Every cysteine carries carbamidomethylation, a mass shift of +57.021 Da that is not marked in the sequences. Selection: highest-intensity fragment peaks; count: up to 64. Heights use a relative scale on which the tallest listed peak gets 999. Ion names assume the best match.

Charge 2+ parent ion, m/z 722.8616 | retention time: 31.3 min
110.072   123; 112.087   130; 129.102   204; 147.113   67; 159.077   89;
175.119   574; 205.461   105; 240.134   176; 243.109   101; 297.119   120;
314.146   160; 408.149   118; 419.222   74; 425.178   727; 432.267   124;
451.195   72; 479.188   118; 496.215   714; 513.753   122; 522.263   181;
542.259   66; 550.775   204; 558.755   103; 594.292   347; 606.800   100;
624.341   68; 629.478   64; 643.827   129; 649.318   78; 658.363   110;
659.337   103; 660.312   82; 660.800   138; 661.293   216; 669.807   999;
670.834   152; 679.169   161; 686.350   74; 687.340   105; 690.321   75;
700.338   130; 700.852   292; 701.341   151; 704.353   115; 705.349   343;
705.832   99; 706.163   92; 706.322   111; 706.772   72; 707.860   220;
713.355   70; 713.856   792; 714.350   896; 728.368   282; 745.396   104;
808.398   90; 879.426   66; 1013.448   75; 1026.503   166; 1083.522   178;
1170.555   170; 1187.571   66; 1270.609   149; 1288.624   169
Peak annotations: 175.12 [y1+], 432.27 [y3+], 745.40 [y6+], 522.26 [y9++], 550.78 [y10++], 1187.57 [y11+], 594.29 [y11++], 643.83 [y12++], 687.34 [y13++], 159.08 [b2+], 1013.45 [b11+], 1270.61 [b13+], 728.37 [y6-NH3+], 1026.50 [y9-NH3+], 513.75 [y9-NH3++], 1083.52 [y10-NH3+], 542.26 [y10-NH3++], 1170.56 [y11-NH3+], 240.13 [b3-H2O+], 713.86 [precursor-H2O++], 714.35 [precursor-NH3++], 112.09 [imm. R-NH3]
Candidate peptides:
  ASVSGPNSPSETRR (99%)
Modified residues: none
Calculated monoisotopic mass: 1443.7066 Da
Error: +1.4 ppm
Share of listed intensity explained: 41%
Bond coverage: 8 of 13
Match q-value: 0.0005
From protein: E3 ubiquitin-protein ligase Midline-1 (MID1, O15344)
Residues: 89-102
Neutral mass: 1443.709 Da

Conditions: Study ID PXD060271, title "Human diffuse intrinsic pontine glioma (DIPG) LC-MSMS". Origin (species): Homo sapiens. The study examines how H3.3K27M oncohistones drive CREB5/ID1 expression to sustain stem-like states in diffuse intrinsic pontine glioma (DIPG) cells, and how CREB5 works with the chromatin remodeler BRG1. This dataset is an anti-Flag immunoprecipitation mass spectrometry experiment in DIPG cells, comparing a Flag-tagged bait with an empty vector control. Conditions of this sample: material: cells; extract: anti-Flag immunoprecipitation. Protease for the digest: trypsin. Acquisition: HCD on Q Exactive HF.